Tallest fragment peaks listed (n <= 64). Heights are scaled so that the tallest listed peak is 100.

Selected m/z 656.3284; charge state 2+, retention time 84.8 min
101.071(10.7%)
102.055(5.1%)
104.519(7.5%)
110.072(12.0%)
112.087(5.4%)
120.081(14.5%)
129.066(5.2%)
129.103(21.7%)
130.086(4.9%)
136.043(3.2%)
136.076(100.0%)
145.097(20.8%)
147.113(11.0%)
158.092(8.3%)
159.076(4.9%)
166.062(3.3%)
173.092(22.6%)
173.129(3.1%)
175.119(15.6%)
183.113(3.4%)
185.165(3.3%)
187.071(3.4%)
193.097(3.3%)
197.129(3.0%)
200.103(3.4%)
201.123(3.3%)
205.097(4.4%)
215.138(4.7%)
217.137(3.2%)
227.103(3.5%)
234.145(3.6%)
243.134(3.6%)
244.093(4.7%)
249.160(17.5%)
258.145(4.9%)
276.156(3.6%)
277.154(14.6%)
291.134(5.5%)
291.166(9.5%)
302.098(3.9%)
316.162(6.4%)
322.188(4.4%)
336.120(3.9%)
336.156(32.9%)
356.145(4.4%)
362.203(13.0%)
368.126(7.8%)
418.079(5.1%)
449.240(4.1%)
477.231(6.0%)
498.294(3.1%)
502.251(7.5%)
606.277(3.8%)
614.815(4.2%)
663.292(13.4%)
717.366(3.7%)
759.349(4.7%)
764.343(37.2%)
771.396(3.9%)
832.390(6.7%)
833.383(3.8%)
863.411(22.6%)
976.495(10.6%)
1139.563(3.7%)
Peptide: TAYLVTGEDAGSK (firm)
PTMs: none
Chemical formula: C56H90N14O22
Precursor error: +5.2 ppm
Share of listed intensity explained: 70%
Backbone bonds with an ion: 11 of 12
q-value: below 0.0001
Protein: DNA ligase (ligA, Q7WCJ7)
Residues: 661-673
Species: Bordetella bronchiseptica
Observed mass: 1310.642 Da
Interpreted peaks:
147.113: y1 +K
234.145: y2 +S
291.166: y3 +G
362.203: y4 +A
477.231: y5 +D
606.277: y6 +E
663.292: y7 +G
764.343: y8 +T
863.411: y9 +V
976.495: y10 +L
1139.563: y11 +Y
173.092: b2 +TA
336.156: b3 +Y
449.240: b4 +L
129.103: y1-H2O
130.086: y1-NH3
145.097: a2
101.071: internal AG-CO
129.066: internal AG
159.076: internal TG
173.129: internal VT-CO
183.113: internal VT-H2O
187.071: internal GE
201.123: internal VT
244.093: internal DAG
249.160: internal YL-CO
258.145: internal VTG
277.154: internal YL
302.098: internal GED
102.055: immonium E
136.076: immonium Y

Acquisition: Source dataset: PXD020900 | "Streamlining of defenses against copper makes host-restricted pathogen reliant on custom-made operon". The sample was obtained from Bordetella bronchiseptica. Recorded for this sample: material: cells; medium: Stainer-Scholte medium. For digestion, trypsin was used. The measurements were made on Q Exactive.